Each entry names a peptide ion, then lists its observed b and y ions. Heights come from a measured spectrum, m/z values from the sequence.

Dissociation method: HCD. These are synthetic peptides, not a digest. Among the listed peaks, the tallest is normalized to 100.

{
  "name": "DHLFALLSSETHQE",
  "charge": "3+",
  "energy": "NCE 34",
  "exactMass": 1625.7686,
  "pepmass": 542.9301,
  "m_z": [584.283, 697.367, 817.332, 514.226, 366.177, 730.300, 253.093, 513.246, 413.178, 643.268, 810.451, 276.119, 148.060, 930.416, 409.170, 365.654, 449.245, 405.729, 557.282, 349.187, 465.712, 897.483, 292.645],
  "i": [100, 98, 51, 36, 31, 30, 28, 26, 23, 16, 10, 9, 8, 6, 5, 4, 4, 2, 2, 1, 1, 1, 1],
  "annotation": ["b5+", "b6+", "y7+", "y4+", "b3+", "y6+", "b2+", "b4+", "y3+", "y5+", "b7+", "y2+", "y1+", "y8+", "y7++", "y6++", "b8++", "b7++", "b10++", "b6++", "y8++", "b8+", "b5++"]
}

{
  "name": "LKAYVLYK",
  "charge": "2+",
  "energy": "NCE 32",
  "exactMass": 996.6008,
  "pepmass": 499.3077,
  "m_z": [756.429, 442.766, 310.176, 423.260, 147.113, 242.186, 685.392, 884.524, 522.329, 575.355, 313.223, 688.439, 476.287, 851.503, 343.200],
  "i": [100, 47, 38, 25, 19, 19, 18, 14, 11, 7, 7, 4, 2, 1, 1],
  "annotation": ["y6+", "y7++", "y2+", "y3+", "y1+", "b2+", "y5+", "y7+", "y4+", "b5+", "b3+", "b6+", "b4+", "b7+", "y5++"]
}

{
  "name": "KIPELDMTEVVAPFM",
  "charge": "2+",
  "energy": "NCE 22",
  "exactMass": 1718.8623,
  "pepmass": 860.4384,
  "m_z": [394.180, 1326.697, 465.217, 1255.660, 1156.592, 297.127, 663.852, 628.334, 578.800, 712.379, 1057.523, 564.285, 242.186, 1478.691, 696.393, 827.433, 581.366, 529.265, 663.353, 150.058, 928.481, 468.282, 893.444, 1570.819],
  "i": [100, 50, 25, 15, 7, 6, 6, 5, 5, 4, 3, 2, 2, 2, 1, 1, 1, 1, 1, 1, 1, 1, 1, 1],
  "annotation": ["y3+", "b12+", "y4+", "b11+", "b10+", "y2+", "b12++", "b11++", "b10++", "b13++", "b9+", "y5+", "b2+", "y13+", "b6+", "b7+", "b5+", "b9++", "y6+", "y1+", "b8+", "b4+", "y8+", "b14+"]
}

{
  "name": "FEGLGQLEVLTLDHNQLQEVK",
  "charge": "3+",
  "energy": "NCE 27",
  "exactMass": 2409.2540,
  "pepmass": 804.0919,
  "m_z": [1067.579, 982.526, 277.118, 334.140, 889.986, 833.444, 954.015, 954.497, 768.923, 1039.068, 1132.582, 1132.100, 719.388, 447.224, 1110.554, 1324.686, 246.181, 662.846, 995.527, 1437.770, 973.499, 858.468, 147.113, 375.224, 503.282, 498.267, 1223.638, 632.304, 612.323, 745.388, 1536.838, 616.366, 1083.047, 744.425, 555.781],
  "i": [100, 94, 53, 50, 38, 26, 14, 13, 12, 11, 10, 10, 8, 7, 7, 7, 7, 6, 6, 4, 4, 4, 4, 4, 3, 3, 3, 3, 2, 2, 2, 1, 1, 1, 1],
  "annotation": ["y19++", "y17++", "b2+", "b3+", "y15++", "y14++", "y16++", "b17++", "y13++", "y18++", "b20++", "y20++", "y12++", "b4+", "y9+", "y11+", "y2+", "y11++", "y8+", "y12+", "b9+", "y7+", "y1+", "y3+", "y4+", "y8++", "y10+", "b6+", "y10++", "b7+", "y13+", "y5+", "b19++", "y6+", "y9++"]
}

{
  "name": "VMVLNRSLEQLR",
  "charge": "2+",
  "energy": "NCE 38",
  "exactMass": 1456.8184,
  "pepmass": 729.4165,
  "m_z": [231.116, 175.119, 745.420, 288.203, 1042.571, 330.185, 1170.630, 416.262, 545.304, 1283.714, 508.286, 614.362, 1015.564, 713.413, 913.529, 679.882],
  "i": [100, 93, 40, 21, 21, 20, 17, 16, 10, 9, 9, 8, 8, 8, 7, 6],
  "annotation": ["b2+", "y1+", "y6+", "y2+", "b9+", "b3+", "b10+", "y3+", "y4+", "b11+", "y8++", "y10++", "y8+", "b6+", "b8+", "y11++"]
}

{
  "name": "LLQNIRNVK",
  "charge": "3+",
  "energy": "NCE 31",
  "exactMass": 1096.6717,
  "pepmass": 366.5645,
  "m_z": [492.801, 147.113, 436.259, 743.452, 629.409, 227.175, 372.230, 516.325, 315.208],
  "i": [100, 87, 79, 63, 17, 13, 13, 12, 10],
  "annotation": ["y8++", "y1+", "y7++", "y6+", "y5+", "b2+", "y6++", "y4+", "y5++"]
}

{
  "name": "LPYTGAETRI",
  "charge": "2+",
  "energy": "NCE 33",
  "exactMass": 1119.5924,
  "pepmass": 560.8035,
  "m_z": [747.400, 910.463, 646.352, 504.261, 495.256, 1007.516, 211.144, 389.251, 589.330, 518.293, 374.203, 374.207, 475.255, 455.735, 989.505, 132.102, 288.203],
  "i": [100, 77, 52, 45, 28, 22, 19, 14, 8, 6, 5, 5, 3, 1, 1, 1, 1],
  "annotation": ["y7+", "y8+", "y6+", "y9++", "b9++", "y9+", "b2+", "y3+", "y5+", "y4+", "y7++", "b3+", "b4+", "y8++", "b9+", "y1+", "y2+"]
}

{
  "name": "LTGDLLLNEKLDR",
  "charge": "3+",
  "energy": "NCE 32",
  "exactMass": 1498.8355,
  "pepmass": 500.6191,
  "m_z": [643.359, 693.883, 500.793, 215.139, 774.410, 887.495, 557.335, 444.251, 175.119, 614.848, 1000.579, 387.187, 403.230, 660.367, 290.146, 387.709, 613.356, 272.160, 1113.663],
  "i": [100, 73, 47, 44, 41, 40, 27, 21, 17, 16, 12, 12, 11, 10, 7, 7, 2, 1, 1],
  "annotation": ["y11++", "y12++", "y8++", "b2+", "y6+", "y7+", "y9++", "y7++", "y1+", "y10++", "y8+", "b4+", "y3+", "y5+", "y2+", "y6++", "b6+", "b3+", "y9+"]
}

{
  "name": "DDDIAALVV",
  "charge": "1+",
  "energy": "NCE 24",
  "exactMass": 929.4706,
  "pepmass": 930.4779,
  "m_z": [714.330, 601.246, 813.399, 530.209],
  "i": [100, 72, 66, 15],
  "annotation": ["b7+", "b6+", "b8+", "b5+"]
}

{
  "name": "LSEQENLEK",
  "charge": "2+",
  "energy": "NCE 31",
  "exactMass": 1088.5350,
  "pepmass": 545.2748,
  "m_z": [976.458, 889.426, 201.123, 147.113, 760.384, 632.325, 503.282, 276.155, 445.217, 389.239, 488.733, 701.310, 330.166],
  "i": [100, 67, 42, 39, 39, 35, 15, 14, 10, 10, 8, 8, 5],
  "annotation": ["y8+", "y7+", "b2+", "y1+", "y6+", "y5+", "y4+", "y2+", "y7++", "y3+", "y8++", "b6+", "b3+"]
}